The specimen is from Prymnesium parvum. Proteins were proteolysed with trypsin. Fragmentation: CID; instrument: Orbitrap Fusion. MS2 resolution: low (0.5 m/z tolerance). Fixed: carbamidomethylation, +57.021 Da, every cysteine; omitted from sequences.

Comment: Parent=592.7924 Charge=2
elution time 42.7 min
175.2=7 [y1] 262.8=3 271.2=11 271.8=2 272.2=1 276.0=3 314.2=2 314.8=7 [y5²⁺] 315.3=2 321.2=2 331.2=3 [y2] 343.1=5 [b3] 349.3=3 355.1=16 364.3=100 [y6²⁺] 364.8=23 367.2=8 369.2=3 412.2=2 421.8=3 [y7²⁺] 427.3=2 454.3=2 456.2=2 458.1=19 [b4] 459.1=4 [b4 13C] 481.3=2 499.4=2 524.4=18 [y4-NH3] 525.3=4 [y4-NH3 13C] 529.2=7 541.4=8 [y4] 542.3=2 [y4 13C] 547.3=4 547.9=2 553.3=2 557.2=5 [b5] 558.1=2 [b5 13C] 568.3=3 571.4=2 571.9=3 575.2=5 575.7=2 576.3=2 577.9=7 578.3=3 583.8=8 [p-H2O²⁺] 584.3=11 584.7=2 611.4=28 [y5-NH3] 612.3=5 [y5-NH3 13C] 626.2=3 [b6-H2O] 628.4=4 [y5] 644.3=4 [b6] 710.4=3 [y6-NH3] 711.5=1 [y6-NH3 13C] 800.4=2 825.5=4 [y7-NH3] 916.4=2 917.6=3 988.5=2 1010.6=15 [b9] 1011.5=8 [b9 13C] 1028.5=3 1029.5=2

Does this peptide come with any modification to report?
Yes, the peptide bears cyclisation to pyroglutamate on the N-terminus.

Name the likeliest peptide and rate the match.
(-17.03)-QACDVSPIRR [very high, 99%]

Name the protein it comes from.
Small ribosomal subunit protein uS7 domain-containing protein (AB1Y20_010443, A0AB34IPS4), residues 128 to 137.